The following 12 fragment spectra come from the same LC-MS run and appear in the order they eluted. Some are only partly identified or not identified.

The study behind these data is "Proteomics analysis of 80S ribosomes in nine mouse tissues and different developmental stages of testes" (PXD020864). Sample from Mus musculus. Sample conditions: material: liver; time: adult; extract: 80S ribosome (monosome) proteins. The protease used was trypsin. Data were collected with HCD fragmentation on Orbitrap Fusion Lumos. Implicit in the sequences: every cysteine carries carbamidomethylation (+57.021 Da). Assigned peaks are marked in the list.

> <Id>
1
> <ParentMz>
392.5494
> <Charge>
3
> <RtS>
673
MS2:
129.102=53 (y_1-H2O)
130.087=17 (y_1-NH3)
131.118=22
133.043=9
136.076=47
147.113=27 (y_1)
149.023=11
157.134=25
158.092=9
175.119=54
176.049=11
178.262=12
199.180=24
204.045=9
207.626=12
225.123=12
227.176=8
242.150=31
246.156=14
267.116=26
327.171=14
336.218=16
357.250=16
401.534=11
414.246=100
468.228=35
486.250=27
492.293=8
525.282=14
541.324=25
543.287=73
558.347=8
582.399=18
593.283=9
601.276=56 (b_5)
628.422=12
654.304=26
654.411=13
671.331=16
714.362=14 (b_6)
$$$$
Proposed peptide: [Carbamyl]-VDLETLMALK
Confidence: 0.35
Other contenders: EQKM[Oxidation]RIQAR (0.05)
Different peptides fit this precursor.

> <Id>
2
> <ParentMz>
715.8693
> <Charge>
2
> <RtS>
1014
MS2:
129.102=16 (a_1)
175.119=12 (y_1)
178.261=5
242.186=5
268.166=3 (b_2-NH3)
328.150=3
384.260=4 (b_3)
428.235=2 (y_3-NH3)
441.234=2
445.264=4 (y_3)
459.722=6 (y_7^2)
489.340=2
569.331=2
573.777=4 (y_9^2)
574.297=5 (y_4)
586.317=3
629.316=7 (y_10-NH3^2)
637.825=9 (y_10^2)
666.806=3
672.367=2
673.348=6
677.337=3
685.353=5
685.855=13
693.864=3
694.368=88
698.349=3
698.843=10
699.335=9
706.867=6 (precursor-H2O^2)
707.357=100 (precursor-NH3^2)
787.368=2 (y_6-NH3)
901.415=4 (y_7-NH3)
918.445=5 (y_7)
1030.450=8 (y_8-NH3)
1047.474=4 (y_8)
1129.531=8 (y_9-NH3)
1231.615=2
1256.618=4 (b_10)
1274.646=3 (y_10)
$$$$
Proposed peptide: [Carbamyl]-IKVENTEENRR
Confidence: 0.90
Calculated mass: 1429.7274 Da | Precursor error: -2.3 ppm | Share of listed intensity explained: 56% | Protein's organism: Mus musculus | Residues the ladder does not order: N5-E7, N9-R10

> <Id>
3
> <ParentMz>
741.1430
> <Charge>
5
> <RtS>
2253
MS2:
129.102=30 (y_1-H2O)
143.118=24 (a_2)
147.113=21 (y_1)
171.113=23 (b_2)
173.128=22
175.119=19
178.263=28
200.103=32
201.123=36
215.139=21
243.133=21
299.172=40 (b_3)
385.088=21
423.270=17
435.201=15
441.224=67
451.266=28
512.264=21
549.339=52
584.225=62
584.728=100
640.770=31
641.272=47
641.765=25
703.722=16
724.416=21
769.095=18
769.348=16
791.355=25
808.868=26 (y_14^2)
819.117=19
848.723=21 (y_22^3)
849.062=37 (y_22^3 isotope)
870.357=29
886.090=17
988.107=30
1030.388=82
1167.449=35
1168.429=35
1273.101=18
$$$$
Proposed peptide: VAQLEAQCQEPCKDSVQIHDTTGKDCQEIANK isolated at M+1
Confidence: 0.25
Other contenders: VAQLEAQCQEPCKDSVQ[Deamidated]IHDTTGKDCQEIANK (0.15); VAQLEAQCQEPCKDSVQIHDTTGKDCQEIAN[Deamidated]K (0.05)

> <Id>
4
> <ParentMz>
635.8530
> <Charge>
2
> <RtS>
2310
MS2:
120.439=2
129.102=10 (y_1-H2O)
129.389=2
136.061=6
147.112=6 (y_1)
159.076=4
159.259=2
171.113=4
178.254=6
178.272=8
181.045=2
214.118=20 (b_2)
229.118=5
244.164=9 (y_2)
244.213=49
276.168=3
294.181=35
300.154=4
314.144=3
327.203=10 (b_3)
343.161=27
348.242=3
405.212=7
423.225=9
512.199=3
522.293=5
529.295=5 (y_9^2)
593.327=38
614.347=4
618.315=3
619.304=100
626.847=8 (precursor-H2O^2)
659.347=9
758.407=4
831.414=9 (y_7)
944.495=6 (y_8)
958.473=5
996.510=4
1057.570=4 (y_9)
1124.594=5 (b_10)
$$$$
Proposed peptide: [Carbamyl]-AVLIDKDQTPK
Confidence: 0.75

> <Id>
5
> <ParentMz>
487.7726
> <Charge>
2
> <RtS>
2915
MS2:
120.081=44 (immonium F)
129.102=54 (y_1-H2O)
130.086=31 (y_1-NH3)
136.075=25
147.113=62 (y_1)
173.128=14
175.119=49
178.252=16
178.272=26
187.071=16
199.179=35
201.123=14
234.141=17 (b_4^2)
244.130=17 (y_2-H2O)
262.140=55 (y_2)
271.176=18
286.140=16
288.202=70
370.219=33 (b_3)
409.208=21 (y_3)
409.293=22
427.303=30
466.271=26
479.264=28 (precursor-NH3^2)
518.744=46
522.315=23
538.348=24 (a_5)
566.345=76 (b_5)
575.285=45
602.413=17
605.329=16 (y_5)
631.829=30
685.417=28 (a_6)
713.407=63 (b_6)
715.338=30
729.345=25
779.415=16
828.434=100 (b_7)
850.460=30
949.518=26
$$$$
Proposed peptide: [Carbamyl]-GRIPVFDK
Confidence: 0.40
Other contenders: [Carbamyl]-GRLPVFDK (0.40)
The sequence fits with Ile and with Leu.

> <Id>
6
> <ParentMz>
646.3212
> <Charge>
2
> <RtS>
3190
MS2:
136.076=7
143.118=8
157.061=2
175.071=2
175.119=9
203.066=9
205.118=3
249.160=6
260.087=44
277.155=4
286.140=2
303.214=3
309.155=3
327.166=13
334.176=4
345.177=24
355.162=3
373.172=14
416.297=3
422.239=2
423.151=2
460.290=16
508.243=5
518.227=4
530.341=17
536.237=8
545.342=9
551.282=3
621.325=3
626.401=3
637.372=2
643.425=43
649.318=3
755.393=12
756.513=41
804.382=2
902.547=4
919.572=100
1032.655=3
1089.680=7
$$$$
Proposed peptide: unassigned

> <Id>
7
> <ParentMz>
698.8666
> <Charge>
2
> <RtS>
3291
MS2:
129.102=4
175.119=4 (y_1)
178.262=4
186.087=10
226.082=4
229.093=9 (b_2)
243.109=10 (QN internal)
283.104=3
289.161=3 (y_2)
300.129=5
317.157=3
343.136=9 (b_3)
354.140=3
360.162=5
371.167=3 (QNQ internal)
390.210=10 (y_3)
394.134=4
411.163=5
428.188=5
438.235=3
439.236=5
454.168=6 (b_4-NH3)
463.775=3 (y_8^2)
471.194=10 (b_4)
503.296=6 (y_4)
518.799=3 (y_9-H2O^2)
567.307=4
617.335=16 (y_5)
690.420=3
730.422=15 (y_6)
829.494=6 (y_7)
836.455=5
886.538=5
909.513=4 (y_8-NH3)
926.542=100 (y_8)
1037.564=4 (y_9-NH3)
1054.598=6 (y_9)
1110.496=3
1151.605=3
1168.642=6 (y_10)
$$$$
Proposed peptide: [Carbamyl]-GQNQPVLNITNR
Confidence: 0.85
Calculated mass: 1395.7219 Da | Precursor error: -2.3 ppm | Share of listed intensity explained: 73% | Protein's organism: Mus musculus | Residues the ladder does not order: G1-Q2

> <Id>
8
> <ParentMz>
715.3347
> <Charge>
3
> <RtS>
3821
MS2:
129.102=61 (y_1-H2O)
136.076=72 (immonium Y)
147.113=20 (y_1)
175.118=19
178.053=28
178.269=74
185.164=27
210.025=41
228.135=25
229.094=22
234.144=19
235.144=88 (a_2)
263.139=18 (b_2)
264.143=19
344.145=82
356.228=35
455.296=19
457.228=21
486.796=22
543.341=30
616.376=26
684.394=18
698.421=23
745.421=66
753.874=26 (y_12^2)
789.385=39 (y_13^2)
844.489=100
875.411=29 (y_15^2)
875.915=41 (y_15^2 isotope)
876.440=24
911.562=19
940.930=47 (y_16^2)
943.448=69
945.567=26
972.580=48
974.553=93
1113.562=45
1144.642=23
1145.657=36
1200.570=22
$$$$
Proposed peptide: YVMGDAPNFDRSQWLSEK isolated at M+1
Confidence: 0.90
Calculated mass: 2141.9840 Da | Share of listed intensity explained: 28% | Protein's organism: Mus musculus | Residues the ladder does not order: Y1-V2, G4-D5, P7-E17

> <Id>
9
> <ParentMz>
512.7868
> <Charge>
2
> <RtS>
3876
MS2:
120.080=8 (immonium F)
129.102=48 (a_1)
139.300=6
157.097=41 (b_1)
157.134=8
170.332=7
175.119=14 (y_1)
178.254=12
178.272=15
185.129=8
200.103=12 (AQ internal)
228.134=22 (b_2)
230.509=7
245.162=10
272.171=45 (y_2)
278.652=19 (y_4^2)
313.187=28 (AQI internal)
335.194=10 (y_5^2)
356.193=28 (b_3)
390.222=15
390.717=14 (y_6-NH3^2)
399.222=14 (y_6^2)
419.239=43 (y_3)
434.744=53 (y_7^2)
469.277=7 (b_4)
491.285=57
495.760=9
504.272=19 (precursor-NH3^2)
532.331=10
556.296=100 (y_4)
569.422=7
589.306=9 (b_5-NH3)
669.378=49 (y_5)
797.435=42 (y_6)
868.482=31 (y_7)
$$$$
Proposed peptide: [Carbamyl]-LAQIHFPR
Confidence: 0.90
Calculated mass: 1023.5614 Da | Precursor error: -2.3 ppm | Share of listed intensity explained: 79% | Residues the ladder does not order: none

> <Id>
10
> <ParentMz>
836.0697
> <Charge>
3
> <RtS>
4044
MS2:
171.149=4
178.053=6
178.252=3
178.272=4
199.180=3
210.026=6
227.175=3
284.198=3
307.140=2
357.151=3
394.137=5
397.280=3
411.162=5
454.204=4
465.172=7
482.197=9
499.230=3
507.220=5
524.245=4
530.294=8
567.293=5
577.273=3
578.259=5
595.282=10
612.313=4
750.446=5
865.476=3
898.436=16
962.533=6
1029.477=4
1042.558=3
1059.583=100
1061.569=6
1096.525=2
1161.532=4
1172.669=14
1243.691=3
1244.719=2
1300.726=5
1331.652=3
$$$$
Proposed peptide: not identified

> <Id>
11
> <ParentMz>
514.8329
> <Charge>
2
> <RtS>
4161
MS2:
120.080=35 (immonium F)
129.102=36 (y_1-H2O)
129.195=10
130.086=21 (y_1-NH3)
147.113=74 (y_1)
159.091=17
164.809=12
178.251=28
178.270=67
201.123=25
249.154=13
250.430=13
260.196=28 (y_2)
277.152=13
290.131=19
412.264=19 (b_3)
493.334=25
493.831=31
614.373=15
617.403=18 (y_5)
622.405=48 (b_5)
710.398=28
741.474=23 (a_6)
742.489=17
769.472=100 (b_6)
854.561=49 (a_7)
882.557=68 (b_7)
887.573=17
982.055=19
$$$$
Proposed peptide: [Carbamyl]-VIRPLFLK
Confidence: 0.85
Calculated mass: 1027.6542 Da | Precursor error: -2.9 ppm | Share of listed intensity explained: 58% | Protein's organism: Mus musculus | Residues the ladder does not order: V1-R3, P4-L5

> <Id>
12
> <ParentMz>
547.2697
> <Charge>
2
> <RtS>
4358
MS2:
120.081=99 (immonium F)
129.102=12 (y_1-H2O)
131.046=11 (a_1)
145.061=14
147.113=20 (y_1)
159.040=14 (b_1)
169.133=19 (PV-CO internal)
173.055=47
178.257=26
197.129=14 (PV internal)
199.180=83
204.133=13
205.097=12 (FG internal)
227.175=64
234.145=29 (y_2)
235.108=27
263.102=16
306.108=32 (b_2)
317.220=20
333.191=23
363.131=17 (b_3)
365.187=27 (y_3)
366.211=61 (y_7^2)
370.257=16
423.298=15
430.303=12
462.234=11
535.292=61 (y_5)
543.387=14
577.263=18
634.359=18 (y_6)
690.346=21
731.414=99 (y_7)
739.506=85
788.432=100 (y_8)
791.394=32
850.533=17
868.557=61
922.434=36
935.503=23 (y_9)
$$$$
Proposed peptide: [Carbamyl]-DFGPVGIMSK
Confidence: 0.90
Calculated mass: 1092.5274 Da | Precursor error: -2.3 ppm | Share of listed intensity explained: 50% | Protein's organism: Mus musculus | Residues the ladder does not order: G6-I7